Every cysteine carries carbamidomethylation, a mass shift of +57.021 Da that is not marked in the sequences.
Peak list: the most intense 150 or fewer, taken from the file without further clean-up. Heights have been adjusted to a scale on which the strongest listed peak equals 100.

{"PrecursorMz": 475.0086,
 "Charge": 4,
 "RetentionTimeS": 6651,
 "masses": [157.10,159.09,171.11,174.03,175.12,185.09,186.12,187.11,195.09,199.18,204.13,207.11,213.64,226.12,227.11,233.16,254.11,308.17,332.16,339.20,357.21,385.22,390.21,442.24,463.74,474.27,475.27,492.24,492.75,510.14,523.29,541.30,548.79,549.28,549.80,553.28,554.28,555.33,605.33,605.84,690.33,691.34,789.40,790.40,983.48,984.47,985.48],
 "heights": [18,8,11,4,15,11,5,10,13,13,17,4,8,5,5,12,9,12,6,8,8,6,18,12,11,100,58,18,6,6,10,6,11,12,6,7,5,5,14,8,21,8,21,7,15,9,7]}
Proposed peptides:
#1 LGVSPSFLIGHVHYWGK, probability 99%
Precursor mass error: +0.3 ppm
Backbone bonds with an ion: 12 of 16
Protein match: Metal-dependent amidohydrolase (TAT secreted) (Rmet_0005, Q1LSI5)
Location: 435-451
Protein's organism: Cupriavidus metallidurans
Measured neutral mass: 1896.005 Da
Assigned peaks: 157.10 internal GV, 159.09 imm W, 171.11 b2, 185.09 internal SP, 186.12 y2-18, 187.11 y2-17, 195.09 internal GH, 204.13 y2, 308.17 internal IGH, 332.16 internal PSF, 339.20 b4-18, 357.21 b4, 390.21 y3, 463.74 y7^2, 492.24 y8^2, 492.75 y8^2+i, 523.29 b6-18, 541.30 b6, 548.79 y9^2, 553.28 y4, 605.33 y10^2, 605.84 y10^2+i, 690.33 y5, 691.34 y5+i, 789.40 y6, 790.40 y6+i, 983.48 y8

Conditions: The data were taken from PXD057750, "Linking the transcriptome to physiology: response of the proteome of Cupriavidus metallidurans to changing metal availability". The sample was taken from Cupriavidus metallidurans CH34. Conditions of this sample: medium: Tris-buffered mineral salt medium with sodium gluconate. Protease: trypsin. Precursors were fragmented using HCD; instrument: Orbitrap Exploris 480.